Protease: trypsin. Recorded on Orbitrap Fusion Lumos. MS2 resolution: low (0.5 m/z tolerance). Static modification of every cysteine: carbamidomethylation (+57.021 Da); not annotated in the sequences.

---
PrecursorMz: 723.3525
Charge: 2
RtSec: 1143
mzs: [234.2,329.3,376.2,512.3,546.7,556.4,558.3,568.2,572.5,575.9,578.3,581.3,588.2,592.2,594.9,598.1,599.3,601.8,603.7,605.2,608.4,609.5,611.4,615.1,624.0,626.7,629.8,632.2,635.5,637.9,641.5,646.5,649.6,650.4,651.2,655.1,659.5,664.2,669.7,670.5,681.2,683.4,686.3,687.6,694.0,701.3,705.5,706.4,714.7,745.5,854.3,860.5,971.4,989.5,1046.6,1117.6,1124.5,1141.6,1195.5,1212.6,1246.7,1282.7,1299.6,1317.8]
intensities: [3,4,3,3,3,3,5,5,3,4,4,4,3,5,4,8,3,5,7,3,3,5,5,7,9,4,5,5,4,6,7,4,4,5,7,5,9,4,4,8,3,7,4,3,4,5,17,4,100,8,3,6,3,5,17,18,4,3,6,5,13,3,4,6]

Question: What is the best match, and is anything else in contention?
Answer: QAEAGEDNRVAASK
Conf.: 99%

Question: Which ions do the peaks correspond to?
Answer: y_2 = 234.2, y_4 = 376.2, y_7 = 745.5, y_8 = 860.5, y_9 = 989.5, y_10 = 1046.6, y_11 = 1117.6, y_12 = 1246.7, y_12++ = 624.0, y_13 = 1317.8, y_13++ = 659.5, b_3 = 329.3, b_7 = 701.3, b_11 = 1141.6, b_12 = 1212.6, b_6-H2O = 568.2, b_7-H2O = 683.4, b_11-NH3 = 1124.5, b_12-NH3 = 1195.5, b_13-NH3 = 1282.7, a_6 = 558.3, parent-H2O++ = 714.7

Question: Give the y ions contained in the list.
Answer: y2, y4, y7, y8, y9, y10, y11, y12 and y13.

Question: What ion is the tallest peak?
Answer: The peak at m/z 714.7 belongs to parent-H2O++, i.e. the whole peptide after loss of water.

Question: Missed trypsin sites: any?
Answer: The sequence shows 1: after R9.

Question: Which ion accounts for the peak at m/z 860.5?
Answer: The peak at m/z 860.5 comes from y_8, that is, the last 8 residues (DNRVAASK), charge 1+.